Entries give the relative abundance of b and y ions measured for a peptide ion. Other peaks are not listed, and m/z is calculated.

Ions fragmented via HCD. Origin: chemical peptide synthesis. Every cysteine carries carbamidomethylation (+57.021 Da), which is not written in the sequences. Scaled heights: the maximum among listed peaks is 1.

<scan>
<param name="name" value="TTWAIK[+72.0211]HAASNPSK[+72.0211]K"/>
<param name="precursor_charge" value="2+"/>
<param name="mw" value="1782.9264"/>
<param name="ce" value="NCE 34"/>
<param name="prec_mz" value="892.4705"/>
<masses>147.113 203.103 347.229 389.182 434.261 460.219 531.314 573.303 606.323 645.357 662.865 732.389 791.423 803.426 874.463 910.478 981.515 1011.522 1052.552 1211.638 1253.627 1324.722 1395.759</masses>
<heights>0.296 0.112 0.505 0.335 0.141 0.769 0.875 0.190 0.129 0.160 0.131 0.260 0.152 0.446 0.748 0.185 0.298 1.000 0.301 0.652 0.382 0.292 0.214</heights>
<ann>"y1" "b2" "y2" "b3" "y3" "b4" "y4" "b5" "y10^2" "y5" "y11^2" "y6" "y13^2" "y7" "y8" "b7" "b8" "y9" "b9" "y10" "b11" "y11" "y12"</ann>
</scan>

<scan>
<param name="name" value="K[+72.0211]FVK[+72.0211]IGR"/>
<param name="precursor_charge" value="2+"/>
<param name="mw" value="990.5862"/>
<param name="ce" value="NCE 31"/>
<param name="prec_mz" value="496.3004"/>
<masses>175.119 232.140 273.174 322.708 324.192 345.224 348.192 396.242 447.260 545.341 644.409 647.376 760.460 791.477 817.482</masses>
<heights>0.131 0.237 0.004 0.037 0.008 0.251 0.256 0.009 0.205 0.546 1.000 0.041 0.006 0.462 0.008</heights>
<ann>"y1" "y2" "y4^2" "y5^2" "b4^2" "y3" "b2" "y6^2" "b3" "y4" "y5" "b4" "b5" "y6" "b6"</ann>
</scan>

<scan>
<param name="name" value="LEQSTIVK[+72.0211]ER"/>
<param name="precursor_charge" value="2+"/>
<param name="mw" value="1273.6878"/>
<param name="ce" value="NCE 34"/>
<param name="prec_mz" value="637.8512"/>
<masses>175.119 243.134 304.162 358.719 371.193 458.225 504.278 559.272 603.346 672.356 716.430 817.478 904.510 1032.568 1161.611</masses>
<heights>0.224 0.372 0.125 0.017 0.144 0.027 0.448 0.020 0.893 0.022 0.513 0.496 1.000 0.670 0.089</heights>
<ann>"y1" "b2" "y2" "y5^2" "b3" "b4" "y3" "b5" "y4" "b6" "y5" "y6" "y7" "y8" "y9"</ann>
</scan>